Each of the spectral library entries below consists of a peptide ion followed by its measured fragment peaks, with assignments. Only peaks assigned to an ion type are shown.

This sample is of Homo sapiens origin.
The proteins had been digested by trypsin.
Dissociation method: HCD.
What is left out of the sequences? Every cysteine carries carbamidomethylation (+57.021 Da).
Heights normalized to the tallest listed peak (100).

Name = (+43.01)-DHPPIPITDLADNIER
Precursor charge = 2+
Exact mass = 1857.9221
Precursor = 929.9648
"M/Z","Abund","ion"
"235.118","6","int. HP"
"268.103","3","a2"
"278.087","3","b2-H2O"
"296.098","38","b2"
"308.196","9","int. PPI"
"393.150","6","b3"
"531.287","13","y4"
"575.293","3","a5"
"603.287","17","b5"
"782.420","100","y14(2+)"
"830.435","9","y7"
"841.943","5","y15-H2O(2+)"
"850.948","11","y15(2+)"
"920.964","7","precursor-H2O(2+)"
"921.456","28","precursor-NH3(2+)"
"1029.499","3","b9"
"1046.513","3","y9"
"1256.646","37","y11"
"1328.641","3","b12"
"1369.736","3","y12"
"1466.780","23","y13"
"1563.834","25","y14"
Est. probability: 99%